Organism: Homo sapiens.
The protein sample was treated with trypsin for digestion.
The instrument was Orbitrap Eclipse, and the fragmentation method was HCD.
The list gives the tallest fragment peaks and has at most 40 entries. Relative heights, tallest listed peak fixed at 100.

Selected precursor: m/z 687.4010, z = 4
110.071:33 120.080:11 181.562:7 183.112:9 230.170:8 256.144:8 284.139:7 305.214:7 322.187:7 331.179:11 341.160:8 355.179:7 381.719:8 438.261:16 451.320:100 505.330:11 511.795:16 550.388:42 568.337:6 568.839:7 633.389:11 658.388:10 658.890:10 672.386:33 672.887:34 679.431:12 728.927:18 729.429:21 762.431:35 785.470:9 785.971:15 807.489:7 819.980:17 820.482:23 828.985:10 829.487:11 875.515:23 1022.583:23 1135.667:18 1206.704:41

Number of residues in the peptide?
It contains 19 residues.

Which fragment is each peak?
451.320 is y1, 550.388 is y2, 679.431 is y3, 807.489 is y5, 505.330 is b2, 633.389 is b3, 762.431 is b4, 875.515 is b5, 1022.583 is b6, 1135.667 is b7, 1206.704 is b8, 672.386 is b9^2, 728.927 is b10^2, 785.470 is b11^2, 828.985 is b12^2, 819.980 is b12-H2O^2, 256.144 is internal PW-CO, 284.139 is internal PW, 322.187 is internal LAH, 341.160 is internal PWG, 110.071 is immonium H, 120.080 is immonium F, 305.214 is whole tag, 672.887 is b9^2 M+1, 729.429 is b10^2 M+1, 785.971 is b11^2 M+1, 820.482 is b12-H2O^2 M+1, 829.487 is b12^2 M+1

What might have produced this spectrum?
[TMTpro]-SLQELFLAHILSPWGAEVK[TMTpro]
Certainty: 99%

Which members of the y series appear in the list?
y1, y2, y3 and y5.

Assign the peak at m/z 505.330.
You are looking at b2 at m/z 505.330, which corresponds to the first 2 residues (SL), charge 1+.